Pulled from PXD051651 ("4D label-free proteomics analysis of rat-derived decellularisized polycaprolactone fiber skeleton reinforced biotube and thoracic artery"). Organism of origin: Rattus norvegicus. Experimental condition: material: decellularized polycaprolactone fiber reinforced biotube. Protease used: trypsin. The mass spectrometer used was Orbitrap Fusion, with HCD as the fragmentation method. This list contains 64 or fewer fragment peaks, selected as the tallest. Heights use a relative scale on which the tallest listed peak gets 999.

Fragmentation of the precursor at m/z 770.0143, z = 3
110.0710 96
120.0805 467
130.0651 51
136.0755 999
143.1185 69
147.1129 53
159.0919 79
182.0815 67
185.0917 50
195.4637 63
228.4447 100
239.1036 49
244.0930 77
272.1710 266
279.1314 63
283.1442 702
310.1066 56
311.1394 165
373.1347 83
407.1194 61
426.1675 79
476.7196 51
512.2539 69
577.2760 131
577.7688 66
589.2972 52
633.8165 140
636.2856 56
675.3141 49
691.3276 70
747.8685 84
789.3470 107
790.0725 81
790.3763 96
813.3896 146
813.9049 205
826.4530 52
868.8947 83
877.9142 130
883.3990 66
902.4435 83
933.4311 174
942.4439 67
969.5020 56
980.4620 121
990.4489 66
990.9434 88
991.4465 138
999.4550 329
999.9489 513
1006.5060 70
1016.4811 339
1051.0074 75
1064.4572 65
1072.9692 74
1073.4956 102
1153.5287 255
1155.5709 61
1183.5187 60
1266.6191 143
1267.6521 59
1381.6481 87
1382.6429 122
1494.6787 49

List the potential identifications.
YFDQEMLDIHNLNYYSSR
Reliability: very strong, 99%

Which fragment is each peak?
H immonium at 110.07, F immonium at 120.08, Y immonium at 136.08, internal DQ at 244.09, a2 at 283.14, b2 at 311.14, internal DQE at 373.13, b3 at 426.17, y4 at 512.25, y9 2+ at 577.28, y10 2+ at 633.82, y5 at 675.31, y11 2+ at 691.33, y12 2+ at 747.87, y6 at 789.35, y13 2+ at 813.39, y14-H2O 2+ at 868.89, y14 2+ at 877.91, y7 at 902.44, y15-NH3 2+ at 933.43, y16-H2O 2+ at 990.45, y16-NH3 2+ at 990.94, y16-NH3 2+ M+1 at 991.45, y16 2+ at 999.46, y16 2+ M+1 at 999.95, y8 at 1016.48, y17-NH3 2+ at 1064.46, y17 2+ at 1072.97, y9 at 1153.53, y10 at 1266.62, y11 at 1381.65, y11 M+1 at 1382.64